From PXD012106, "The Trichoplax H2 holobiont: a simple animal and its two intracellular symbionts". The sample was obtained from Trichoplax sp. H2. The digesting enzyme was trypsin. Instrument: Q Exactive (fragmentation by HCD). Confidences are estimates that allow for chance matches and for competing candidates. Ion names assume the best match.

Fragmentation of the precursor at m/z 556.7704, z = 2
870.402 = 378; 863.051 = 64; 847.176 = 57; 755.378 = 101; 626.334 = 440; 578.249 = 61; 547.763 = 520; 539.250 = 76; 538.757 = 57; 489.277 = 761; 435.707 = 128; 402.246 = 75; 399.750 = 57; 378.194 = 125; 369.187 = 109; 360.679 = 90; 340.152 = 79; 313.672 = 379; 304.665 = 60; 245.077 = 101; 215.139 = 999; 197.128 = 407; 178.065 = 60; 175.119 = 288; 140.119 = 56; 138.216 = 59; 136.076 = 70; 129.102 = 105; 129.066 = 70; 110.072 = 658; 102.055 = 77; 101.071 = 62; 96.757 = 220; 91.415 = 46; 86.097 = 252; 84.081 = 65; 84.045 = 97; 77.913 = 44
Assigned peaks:
| m/z | ion |
|---|---|
| 175.119 | y1 |
| 402.246 | y3 |
| 489.277 | y4 |
| 626.334 | y5 |
| 313.672 | y5²⁺ |
| 755.378 | y6 |
| 378.194 | y6²⁺ |
| 870.402 | y7 |
| 435.707 | y7²⁺ |
| 304.665 | y5-H2O²⁺ |
| 369.187 | y6-H2O²⁺ |
| 340.152 | b3-H2O |
| 102.055 | a1 |
| 215.139 | a2 |
| 547.763 | precursor-H2O²⁺ |
| 245.077 | int. DE |
| 84.045 | E-H2O immonium |
| 86.097 | L/I immonium |
| 110.072 | H immonium |
Call: EIDEHSLNR
P(correct): 0.99
Chemical formula: C45H73N15O18
Mass error: +0.4 ppm
Bonds covered: 6 of 8
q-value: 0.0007
From protein: Phosphotransferase (TRIADDRAFT_50939, B3S8Y6)
Position in protein: 233-241
Stretches of unproven order: E1-I2, L7-N8